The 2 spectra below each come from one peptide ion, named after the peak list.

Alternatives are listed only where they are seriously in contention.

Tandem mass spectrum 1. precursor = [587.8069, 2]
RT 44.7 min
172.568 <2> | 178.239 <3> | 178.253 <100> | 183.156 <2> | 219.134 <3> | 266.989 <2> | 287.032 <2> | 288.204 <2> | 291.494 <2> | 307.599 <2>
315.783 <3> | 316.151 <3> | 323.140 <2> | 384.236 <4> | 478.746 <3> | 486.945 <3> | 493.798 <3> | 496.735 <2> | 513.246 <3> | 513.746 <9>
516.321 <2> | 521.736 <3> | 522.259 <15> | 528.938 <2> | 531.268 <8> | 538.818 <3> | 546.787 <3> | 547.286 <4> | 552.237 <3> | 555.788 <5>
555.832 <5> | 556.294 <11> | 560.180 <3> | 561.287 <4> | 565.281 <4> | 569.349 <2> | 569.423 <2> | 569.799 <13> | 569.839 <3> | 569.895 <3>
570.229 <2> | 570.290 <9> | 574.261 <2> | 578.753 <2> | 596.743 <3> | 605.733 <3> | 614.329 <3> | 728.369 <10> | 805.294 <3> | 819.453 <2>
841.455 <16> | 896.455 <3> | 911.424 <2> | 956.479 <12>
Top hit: NLRETNLDSL
Reliability: 99%
Also possible: none found
Theoretical neutral mass: 1173.5990 Da
Mass error: +0.2 ppm
Protein match: Vimentin (VIM, P08670)
Residues: 422-431
Peak labels:
b7+	841.455
b9++	522.259
b8+	956.479
b6+	728.369
b9-NH3++	513.746
b3+	384.236
y5+	561.287
y3-H2O+	316.151
y2+	219.134
b5+	614.329
b8++	478.746

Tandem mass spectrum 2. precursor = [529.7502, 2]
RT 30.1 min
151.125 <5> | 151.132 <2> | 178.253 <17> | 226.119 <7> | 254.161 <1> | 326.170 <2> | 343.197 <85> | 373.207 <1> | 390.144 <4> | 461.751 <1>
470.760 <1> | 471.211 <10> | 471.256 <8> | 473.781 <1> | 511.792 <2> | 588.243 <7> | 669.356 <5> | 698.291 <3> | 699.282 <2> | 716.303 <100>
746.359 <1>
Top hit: NQM[Oxidation]PTQPQV
Reliability: 90%
Also possible: none found
Theoretical neutral mass: 1057.4862 Da
Mass error: -0.4 ppm
Protein match: Histone acetyltransferase p300 (EP300, Q09472)
Residues: 478-486
Peak labels:
b6+	716.303
y3+	343.197
y4+	471.256
b5+	588.243
int QP	226.119
y6+	669.356
b3+	390.144
b6-H2O+	698.291
b6-NH3+	699.282
y3-NH3+	326.170

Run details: The sample comes from Homo sapiens. Sample details: strain: JY cell line. Peptides analyzed as is, no protease digest. Tandem mass spectra were obtained by CID.